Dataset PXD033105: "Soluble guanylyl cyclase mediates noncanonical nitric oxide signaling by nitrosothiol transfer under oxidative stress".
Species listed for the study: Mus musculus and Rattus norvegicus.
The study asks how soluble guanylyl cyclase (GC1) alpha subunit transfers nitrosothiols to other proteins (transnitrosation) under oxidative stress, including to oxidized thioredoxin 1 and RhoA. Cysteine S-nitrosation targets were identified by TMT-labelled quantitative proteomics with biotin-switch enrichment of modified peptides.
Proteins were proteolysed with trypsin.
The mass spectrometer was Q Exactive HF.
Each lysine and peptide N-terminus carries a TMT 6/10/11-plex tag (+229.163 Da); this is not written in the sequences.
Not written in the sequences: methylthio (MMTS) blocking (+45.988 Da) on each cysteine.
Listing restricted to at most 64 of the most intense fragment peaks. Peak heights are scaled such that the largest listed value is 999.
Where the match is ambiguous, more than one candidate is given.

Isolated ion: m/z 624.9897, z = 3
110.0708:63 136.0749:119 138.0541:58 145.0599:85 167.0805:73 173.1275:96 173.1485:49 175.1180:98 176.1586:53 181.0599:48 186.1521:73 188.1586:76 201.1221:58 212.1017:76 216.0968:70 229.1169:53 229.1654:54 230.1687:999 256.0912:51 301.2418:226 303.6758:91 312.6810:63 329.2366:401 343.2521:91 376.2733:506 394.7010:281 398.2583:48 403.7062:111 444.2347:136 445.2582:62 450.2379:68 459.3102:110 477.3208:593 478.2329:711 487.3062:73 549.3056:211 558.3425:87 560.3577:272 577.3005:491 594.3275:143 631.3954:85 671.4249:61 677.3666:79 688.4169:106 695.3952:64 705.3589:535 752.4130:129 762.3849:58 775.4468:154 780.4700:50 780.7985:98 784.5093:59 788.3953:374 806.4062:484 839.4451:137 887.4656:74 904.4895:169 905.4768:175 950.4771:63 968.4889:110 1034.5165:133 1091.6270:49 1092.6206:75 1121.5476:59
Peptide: VCVQTVESGAM[+15.9949]TK
Confidence in the match: 99%
Modifications: oxidation on M11; Chemical formula: C72[13C]8H139N17[15N]2O25S3; Theoretical neutral mass: 1871.9561 Da; Explained intensity: 77%; Bond coverage: 12 of 12; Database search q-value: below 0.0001; Measured neutral mass: 1871.947 Da; Residues whose order the peaks leave open: none
Peaks accounted for: 230.1687 [cleaved tag], 478.2329 [b2], 477.3208 [y2], 705.3589 [b4], 376.2733 [y1], 577.3005 [b3], 806.4062 [b5], 329.2366 [b1], 788.3953 [b5-H2O], 560.3577 [y3-CH4SO], 301.2418 [a1], 549.3056 [a3], 905.4768 [b6], 904.4895 [y7-CH4SO], 775.4468 [y6-CH4SO], 839.4451 [y6], 1034.5165 [b7], 752.4130 [y5], 459.3102 [y2-H2O], 968.4889 [y7], 688.4169 [y5-CH4SO], 173.1275 [internal-TV-CO], 303.6758 [y3-H2O^2], 145.0599 [internal-SG], 631.3954 [y4-CH4SO], 677.3666 [a4], 887.4656 [b6-H2O], 216.0968 [internal-SGA], 450.2379 [a2], 695.3952 [y4], 312.6810 [y3^2], 950.4771 [y7-H2O], 1121.5476 [b8], 201.1221 [internal-TV], 229.1169 [internal-VE]